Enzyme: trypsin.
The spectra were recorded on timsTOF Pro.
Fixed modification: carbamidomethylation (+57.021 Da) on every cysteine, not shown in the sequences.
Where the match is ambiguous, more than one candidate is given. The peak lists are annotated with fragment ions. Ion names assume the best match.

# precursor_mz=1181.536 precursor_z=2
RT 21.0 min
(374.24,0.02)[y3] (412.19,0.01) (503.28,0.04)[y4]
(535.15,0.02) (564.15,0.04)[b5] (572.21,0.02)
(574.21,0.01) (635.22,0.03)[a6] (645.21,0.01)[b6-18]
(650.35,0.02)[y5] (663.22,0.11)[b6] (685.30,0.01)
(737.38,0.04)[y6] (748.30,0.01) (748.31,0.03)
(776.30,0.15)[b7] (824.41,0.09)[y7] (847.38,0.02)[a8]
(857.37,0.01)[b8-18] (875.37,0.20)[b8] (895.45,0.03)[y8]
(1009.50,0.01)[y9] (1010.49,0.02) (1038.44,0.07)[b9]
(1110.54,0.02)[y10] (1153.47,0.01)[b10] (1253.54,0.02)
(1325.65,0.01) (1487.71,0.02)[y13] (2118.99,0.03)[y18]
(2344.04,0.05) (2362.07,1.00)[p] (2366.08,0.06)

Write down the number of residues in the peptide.
Its length is 21 residues.

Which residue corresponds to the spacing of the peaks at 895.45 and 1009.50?
The separation is 114.05, consistent with asparagine (N) at residue mass 114.04.

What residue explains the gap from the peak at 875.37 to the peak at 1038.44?
The gap is 163.07, which matches tyrosine (Y), residue mass 163.06.

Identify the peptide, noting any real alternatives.
GADCCVLVYDVTNASSFENIK, very strong, 99%

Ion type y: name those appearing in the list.
y3, y4, y5, y6, y7, y8, y9, y10, y13 and y18.

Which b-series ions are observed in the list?
b5, b6, b7, b8, b9 and b10.